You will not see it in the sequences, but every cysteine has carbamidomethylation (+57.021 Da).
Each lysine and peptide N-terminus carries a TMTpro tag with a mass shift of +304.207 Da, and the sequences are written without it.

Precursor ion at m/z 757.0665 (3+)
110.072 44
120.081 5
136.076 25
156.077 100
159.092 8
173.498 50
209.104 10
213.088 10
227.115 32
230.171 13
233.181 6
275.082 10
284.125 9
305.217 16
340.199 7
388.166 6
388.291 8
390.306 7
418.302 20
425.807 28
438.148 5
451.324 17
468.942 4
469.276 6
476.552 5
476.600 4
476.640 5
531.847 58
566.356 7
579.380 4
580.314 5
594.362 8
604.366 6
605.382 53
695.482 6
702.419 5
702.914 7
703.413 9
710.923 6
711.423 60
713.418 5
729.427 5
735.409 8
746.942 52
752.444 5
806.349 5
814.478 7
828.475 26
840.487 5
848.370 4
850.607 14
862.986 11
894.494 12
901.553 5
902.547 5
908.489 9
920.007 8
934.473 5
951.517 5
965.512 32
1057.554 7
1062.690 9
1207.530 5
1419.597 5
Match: LKPDFPDAYCNLAH
Reliability: very high
Chemical formula: C91[13C]14H159N21[15N]4O28S; Explained intensity: 72%; Bond coverage: 11 of 13; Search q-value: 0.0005; Protein's organism: Mus musculus; Peptide ends: one end was not made by the enzyme
Assigned peaks:
156.077: y1
227.115: y2
340.199: y3
848.370: y7
1207.530: y10
1419.597: y12
418.302: b1
850.607: b2
425.807: b2(2+)
1062.690: b4
531.847: b4(2+)
605.382: b5(2+)
711.423: b7(2+)
746.942: b8(2+)
828.475: b9(2+)
908.489: b10(2+)
965.512: b11(2+)
209.104: y2-H2O
702.419: b7-H2O(2+)
702.914: b7-NH3(2+)
390.306: a1
213.088: internal-PD
275.082: internal-CN
284.125: internal-PDA
388.166: internal-CNL
438.148: internal-YCN
110.072: imm. H
120.081: imm. F
136.076: imm. Y
305.217: intact tag
703.413: b7-NH3(2+) M+1

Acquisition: The sample comes from Mus musculus. Proteolysis was carried out with trypsin. Instrument = Orbitrap Fusion; fragmentation = HCD.